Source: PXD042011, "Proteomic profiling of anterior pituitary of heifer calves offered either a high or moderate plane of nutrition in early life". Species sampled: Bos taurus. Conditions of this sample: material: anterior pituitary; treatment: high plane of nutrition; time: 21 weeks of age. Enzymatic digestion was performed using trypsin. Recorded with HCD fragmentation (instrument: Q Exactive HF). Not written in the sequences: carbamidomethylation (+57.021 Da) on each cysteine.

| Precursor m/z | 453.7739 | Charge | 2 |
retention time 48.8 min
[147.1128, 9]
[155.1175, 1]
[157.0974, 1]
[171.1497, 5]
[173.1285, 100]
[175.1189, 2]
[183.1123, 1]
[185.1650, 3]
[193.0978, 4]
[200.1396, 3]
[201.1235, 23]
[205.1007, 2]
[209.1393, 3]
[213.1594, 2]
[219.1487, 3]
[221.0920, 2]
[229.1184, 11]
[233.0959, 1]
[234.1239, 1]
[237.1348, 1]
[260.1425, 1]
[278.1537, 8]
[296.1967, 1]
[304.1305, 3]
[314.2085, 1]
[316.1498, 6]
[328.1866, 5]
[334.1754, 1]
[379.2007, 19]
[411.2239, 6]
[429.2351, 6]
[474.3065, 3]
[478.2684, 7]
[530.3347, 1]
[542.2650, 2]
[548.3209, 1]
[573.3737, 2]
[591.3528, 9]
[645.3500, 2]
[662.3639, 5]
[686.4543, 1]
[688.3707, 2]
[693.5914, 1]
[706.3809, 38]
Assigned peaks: 175.12 [y1+], 474.31 [y4+], 573.37 [y5+], 686.45 [y6+], 221.09 [b2+], 334.18 [b3+], 193.10 [a2+]
Ranked matches:
  GYLVIVSR: very likely, 90%
Elemental formula: C42H71N11O11; Theoretical neutral mass: 905.5335 Da; Precursor error: -0.2 ppm; Explained intensity: 5%; Protein: Vacuolar protein sorting-associated protein 11 homolog (VPS11, Q24K07); Residues: 281-288; Protein's organism: Bos taurus; Residues the ladder does not order: G1-Y2, I5-S7